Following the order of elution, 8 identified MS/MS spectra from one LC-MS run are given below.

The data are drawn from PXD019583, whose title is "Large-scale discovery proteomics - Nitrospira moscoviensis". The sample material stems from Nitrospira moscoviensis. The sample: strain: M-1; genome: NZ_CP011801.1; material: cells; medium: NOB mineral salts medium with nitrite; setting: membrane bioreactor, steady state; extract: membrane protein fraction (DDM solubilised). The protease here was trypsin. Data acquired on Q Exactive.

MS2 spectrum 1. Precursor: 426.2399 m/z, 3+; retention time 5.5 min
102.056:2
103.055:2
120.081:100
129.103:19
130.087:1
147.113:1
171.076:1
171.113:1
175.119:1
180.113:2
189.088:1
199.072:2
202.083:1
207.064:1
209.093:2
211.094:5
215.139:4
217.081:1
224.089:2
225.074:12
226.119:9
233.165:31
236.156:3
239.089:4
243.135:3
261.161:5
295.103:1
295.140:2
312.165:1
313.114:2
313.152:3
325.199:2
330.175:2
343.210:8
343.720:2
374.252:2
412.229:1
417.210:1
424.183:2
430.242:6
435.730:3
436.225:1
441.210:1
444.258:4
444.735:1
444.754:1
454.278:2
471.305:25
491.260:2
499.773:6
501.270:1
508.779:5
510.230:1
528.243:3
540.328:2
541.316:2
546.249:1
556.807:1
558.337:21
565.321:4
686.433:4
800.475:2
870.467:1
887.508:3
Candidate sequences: {"FLESNKSPARK": "99%"}
Peak assignments: 102.056: imm E | 120.081: imm F | 129.103: y1-H2O | 130.087: y1-NH3 | 147.113: y1 | 189.088: internal ES-CO | 199.072: internal ES-H2O | 202.083: internal SN | 215.139: internal LE-CO | 217.081: internal ES | 233.165: a2 | 236.156: y4++ | 243.135: internal LE | 261.161: b2 | 325.199: internal PAR | 343.720: y6++ | 374.252: y3 | 412.229: internal SPAR | 417.210: internal SNKS | 444.258: y8++ | 454.278: y4-NH3 | 471.305: y4 | 499.773: y9-H2O++ | 508.779: y9++ | 540.328: y5-H2O | 541.316: y5-NH3 | 558.337: y5 | 565.321: y10++ | 686.433: y6 | 800.475: y7 | 887.508: y8

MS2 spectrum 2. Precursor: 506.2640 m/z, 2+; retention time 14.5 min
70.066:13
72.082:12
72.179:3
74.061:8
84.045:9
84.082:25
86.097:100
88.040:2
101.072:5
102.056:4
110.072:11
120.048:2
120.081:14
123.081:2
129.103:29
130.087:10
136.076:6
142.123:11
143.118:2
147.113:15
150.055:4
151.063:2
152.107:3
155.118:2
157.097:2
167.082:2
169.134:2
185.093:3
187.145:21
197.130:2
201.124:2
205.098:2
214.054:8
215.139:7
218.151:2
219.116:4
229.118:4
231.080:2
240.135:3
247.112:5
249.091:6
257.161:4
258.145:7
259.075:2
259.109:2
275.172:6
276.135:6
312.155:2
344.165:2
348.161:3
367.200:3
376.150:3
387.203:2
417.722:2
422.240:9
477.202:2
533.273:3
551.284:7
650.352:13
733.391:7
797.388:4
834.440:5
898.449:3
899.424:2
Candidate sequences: {"ITM[Oxidation]VEFQK": "99%"}
Peak assignments: 72.082: imm V | 74.061: imm T | 84.045: imm E-H2O | 84.082: imm K-NH3 | 86.097: imm L/I | 101.072: imm Q | 102.056: imm E | 120.081: imm F | 129.103: y1-H2O | 130.087: y1-NH3 | 147.113: y1 | 187.145: a2 | 197.130: b2-H2O | 201.124: internal VE-CO | 215.139: b2 | 219.116: internal M[Oxidation]V-CO | 229.118: internal VE | 231.080: internal TM[Oxidation]-H2O | 247.112: internal M[Oxidation]V | 249.091: internal TM[Oxidation] | 257.161: y2-H2O | 258.145: y2-NH3 | 275.172: y2 | 276.135: internal FQ | 344.165: b3-H2O | 348.161: internal TM[Oxidation]V | 422.240: y3 | 477.202: internal TM[Oxidation]VE | 533.273: y4-H2O | 551.284: y4 | 650.352: y5 | 733.391: y6-CH4SO | 797.388: y6 | 834.440: y7-CH4SO

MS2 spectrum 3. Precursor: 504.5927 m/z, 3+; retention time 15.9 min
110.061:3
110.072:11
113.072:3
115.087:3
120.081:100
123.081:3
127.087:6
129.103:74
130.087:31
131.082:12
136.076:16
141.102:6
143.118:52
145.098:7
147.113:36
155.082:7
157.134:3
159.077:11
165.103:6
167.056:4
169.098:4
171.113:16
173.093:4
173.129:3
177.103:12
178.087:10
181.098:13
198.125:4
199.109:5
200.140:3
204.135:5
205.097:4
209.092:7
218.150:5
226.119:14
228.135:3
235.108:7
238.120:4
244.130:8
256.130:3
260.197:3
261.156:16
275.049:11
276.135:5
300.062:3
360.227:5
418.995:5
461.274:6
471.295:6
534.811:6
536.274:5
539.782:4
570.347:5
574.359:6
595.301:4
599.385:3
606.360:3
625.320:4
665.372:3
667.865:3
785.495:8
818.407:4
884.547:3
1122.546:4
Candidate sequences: {"TGFQFDRTQAVNK": "90%"}
Peak assignments: 120.081: imm F | 129.103: y1-H2O | 130.087: y1-NH3 | 131.082: y2++ | 147.113: y1 | 159.077: b2 | 244.130: y2-NH3 | 261.156: y2 | 360.227: y3 | 539.782: y9++ | 595.301: y10-NH3++

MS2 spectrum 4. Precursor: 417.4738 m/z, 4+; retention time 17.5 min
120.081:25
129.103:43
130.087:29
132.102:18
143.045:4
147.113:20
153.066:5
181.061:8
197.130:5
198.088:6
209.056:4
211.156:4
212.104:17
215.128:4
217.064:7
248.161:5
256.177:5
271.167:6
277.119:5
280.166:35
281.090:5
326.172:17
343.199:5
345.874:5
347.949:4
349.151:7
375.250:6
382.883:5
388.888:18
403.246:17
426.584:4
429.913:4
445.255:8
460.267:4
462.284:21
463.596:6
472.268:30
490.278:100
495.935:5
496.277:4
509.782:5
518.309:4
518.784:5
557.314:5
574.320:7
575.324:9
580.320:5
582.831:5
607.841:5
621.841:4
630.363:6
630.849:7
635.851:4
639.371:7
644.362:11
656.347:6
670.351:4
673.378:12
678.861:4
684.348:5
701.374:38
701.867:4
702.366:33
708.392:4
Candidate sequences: {"M[Oxidation]NQLERIQRSFTK": "90%"}
Peak assignments: 120.081: imm F | 129.103: y1-H2O | 130.087: y1-NH3 | 147.113: y1 | 198.088: b2-CH4SO | 248.161: y2 | 345.874: y8+++ | 388.888: y9+++ | 426.584: y10+++ | 518.309: y8++ | 574.320: y9-NH3++ | 582.831: y9++ | 630.363: y10-H2O++ | 639.371: y10++

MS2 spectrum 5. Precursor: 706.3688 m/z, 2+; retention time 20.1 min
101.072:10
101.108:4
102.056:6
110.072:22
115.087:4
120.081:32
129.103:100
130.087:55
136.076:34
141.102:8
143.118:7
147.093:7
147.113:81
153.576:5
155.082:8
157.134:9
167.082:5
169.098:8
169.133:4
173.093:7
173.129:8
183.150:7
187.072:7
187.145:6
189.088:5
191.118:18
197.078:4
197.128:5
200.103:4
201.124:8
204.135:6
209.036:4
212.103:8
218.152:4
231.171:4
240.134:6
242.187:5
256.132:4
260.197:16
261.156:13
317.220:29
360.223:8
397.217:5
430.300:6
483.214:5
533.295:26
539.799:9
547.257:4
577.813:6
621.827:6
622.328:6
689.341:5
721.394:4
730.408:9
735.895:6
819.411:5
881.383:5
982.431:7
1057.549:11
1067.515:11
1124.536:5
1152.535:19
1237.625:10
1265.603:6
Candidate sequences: {"AFDGRGNYTLGLK": "99%"}
Peak assignments: 101.108: imm K | 120.081: imm F | 129.103: y1-H2O | 130.087: y1-NH3 | 136.076: imm Y | 147.113: y1 | 191.118: a2 | 260.197: y2 | 317.220: y3 | 430.300: y4 | 483.214: b9-NH3++ | 539.799: y10++ | 547.257: b5 | 881.383: b8 | 982.431: b9 | 1124.536: a11 | 1152.535: b11 | 1237.625: a12 | 1265.603: b12

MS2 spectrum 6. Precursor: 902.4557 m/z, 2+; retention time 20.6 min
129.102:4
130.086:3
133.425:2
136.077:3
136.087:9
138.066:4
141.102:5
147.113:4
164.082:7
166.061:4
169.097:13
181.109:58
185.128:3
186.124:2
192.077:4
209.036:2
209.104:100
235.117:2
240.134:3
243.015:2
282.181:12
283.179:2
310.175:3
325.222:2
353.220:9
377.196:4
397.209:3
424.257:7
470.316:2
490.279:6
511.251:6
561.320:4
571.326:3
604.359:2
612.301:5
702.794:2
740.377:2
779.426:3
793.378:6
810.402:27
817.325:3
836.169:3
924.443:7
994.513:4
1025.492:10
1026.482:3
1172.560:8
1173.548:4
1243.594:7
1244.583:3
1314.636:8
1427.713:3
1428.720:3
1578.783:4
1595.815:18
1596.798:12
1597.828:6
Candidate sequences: {"HAPALAAFTNPTTNSYK": "99%"}
Peak assignments: 129.102: y1-H2O | 130.086: y1-NH3 | 136.077: imm Y | 141.102: internal AP-CO | 147.113: y1 | 169.097: internal AP | 181.109: a2 | 185.128: internal AL | 209.104: b2 | 240.134: internal APA | 282.181: internal PAL | 310.175: y2 | 353.220: internal APAL | 377.196: b4 | 397.209: y3 | 424.257: internal PALAA | 490.279: b5 | 511.251: y4 | 561.320: b6 | 571.326: internal PALAAF | 612.301: y5 | 779.426: b8 | 793.378: y7-NH3 | 810.402: y7 | 924.443: y8 | 994.513: b10 | 1025.492: y9 | 1172.560: y10 | 1243.594: y11 | 1314.636: y12 | 1427.713: y13 | 1428.720: y13 isotope | 1578.783: y15-NH3 | 1595.815: y15

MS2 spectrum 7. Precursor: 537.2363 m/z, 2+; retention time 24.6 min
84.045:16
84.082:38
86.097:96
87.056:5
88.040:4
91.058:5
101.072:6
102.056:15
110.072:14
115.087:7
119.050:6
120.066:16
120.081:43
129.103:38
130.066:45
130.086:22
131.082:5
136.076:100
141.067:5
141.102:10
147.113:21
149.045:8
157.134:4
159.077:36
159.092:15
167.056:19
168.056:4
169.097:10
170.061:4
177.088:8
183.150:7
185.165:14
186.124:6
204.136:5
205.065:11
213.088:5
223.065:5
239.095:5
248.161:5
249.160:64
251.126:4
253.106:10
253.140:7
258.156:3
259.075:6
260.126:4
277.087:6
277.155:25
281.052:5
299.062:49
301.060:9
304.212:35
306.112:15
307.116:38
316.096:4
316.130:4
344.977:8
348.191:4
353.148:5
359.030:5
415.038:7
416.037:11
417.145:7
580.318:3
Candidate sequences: {"YLASWEM[Oxidation]GT": "90%"}
Peak assignments: 84.045: imm E-H2O | 86.097: imm L/I | 102.056: y1-H2O | 120.066: y1 | 136.076: imm Y | 159.077: y2-H2O | 159.092: imm W | 177.088: y2 | 249.160: a2 | 260.126: y3-CH4SO | 277.155: b2 | 306.112: y3-H2O | 348.191: b3

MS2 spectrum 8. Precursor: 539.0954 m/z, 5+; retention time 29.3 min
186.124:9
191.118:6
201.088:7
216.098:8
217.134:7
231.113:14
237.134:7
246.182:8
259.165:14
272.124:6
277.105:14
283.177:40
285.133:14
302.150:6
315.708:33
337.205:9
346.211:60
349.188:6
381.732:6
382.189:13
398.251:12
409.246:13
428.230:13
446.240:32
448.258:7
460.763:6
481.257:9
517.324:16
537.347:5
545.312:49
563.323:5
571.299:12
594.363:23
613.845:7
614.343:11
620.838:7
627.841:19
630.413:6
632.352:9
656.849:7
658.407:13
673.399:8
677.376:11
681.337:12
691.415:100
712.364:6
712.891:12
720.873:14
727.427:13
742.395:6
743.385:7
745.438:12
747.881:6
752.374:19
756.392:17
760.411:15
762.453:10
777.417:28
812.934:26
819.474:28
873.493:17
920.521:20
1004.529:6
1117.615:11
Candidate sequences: {"IQRFLSQPFHVAEAFTGAPGKYVK": "99%"}
Peak assignments: 186.124: internal GK | 191.118: b3-NH3++ | 201.088: internal AE | 216.098: internal SQ | 237.134: internal HV | 246.182: y2 | 272.124: internal AEA | 283.177: internal PGK | 285.133: internal FH | 346.211: y6++ | 349.188: internal GKY | 381.732: y7++ | 382.189: internal PFH | 398.251: b3 | 409.246: y3 | 446.240: internal PGKY | 448.258: internal GKYV | 460.763: y9++ | 481.257: internal PFHV | 545.312: internal PGKYV | 594.363: y5 | 627.841: b10++ | 630.413: a5 | 658.407: b5 | 677.376: b11++ | 681.337: internal PFHVAE | 691.415: y6 | 712.891: b12++ | 727.427: b6-H2O | 745.438: b6 | 762.453: y7 | 777.417: b13++ | 812.934: b14++ | 819.474: y8 | 873.493: b7 | 920.521: y9 | 1117.615: b9